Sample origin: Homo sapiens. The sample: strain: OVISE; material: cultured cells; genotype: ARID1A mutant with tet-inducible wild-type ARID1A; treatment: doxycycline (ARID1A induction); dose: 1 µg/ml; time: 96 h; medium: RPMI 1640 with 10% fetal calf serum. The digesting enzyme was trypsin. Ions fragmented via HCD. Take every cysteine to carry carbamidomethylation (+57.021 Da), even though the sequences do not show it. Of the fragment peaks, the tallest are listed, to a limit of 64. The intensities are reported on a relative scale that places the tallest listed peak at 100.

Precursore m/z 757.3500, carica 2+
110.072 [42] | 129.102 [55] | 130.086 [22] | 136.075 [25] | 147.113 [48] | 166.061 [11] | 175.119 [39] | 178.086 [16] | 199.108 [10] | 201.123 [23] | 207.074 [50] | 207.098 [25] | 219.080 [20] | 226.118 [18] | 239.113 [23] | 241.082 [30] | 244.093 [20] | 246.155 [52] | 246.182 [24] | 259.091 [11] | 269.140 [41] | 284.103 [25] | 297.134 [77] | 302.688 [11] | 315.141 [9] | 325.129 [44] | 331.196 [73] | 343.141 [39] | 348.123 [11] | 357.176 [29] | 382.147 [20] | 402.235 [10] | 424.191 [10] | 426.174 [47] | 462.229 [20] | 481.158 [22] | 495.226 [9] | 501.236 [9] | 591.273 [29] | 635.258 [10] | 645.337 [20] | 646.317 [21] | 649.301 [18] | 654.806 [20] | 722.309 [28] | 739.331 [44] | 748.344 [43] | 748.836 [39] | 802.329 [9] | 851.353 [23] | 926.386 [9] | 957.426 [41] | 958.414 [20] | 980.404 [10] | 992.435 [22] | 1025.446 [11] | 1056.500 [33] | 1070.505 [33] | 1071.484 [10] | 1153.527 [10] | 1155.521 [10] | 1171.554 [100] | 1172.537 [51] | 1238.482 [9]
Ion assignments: 147.113: y1, 246.182: y2, 649.301: y5, 957.426: y8, 1070.505: y9, 1171.554: y10, 654.806: y11^2+, 343.141: b2, 129.102: y1-18, 130.086: y1-17, 325.129: b2-18, 426.174: b3-18, 178.086: a1, 748.344: precursor-18^2+, 748.836: precursor-17^2+, 110.072: immonium H, 136.075: immonium Y
First choice: [Acetyl]-YHTINGHNCEVK
Probability correct: 99%
Mods: acetylation on the N-terminus; Monoisotopic mass: 1512.6780 Da; Bond coverage: 7 of 11; Protein match: Heterogeneous nuclear ribonucleoprotein A3 (HNRNPA3, P51991); Location: 188-199; Species: Homo sapiens; Neutral mass: 1512.685 Da; Residues the ladder does not order: N5-H7, N8-E10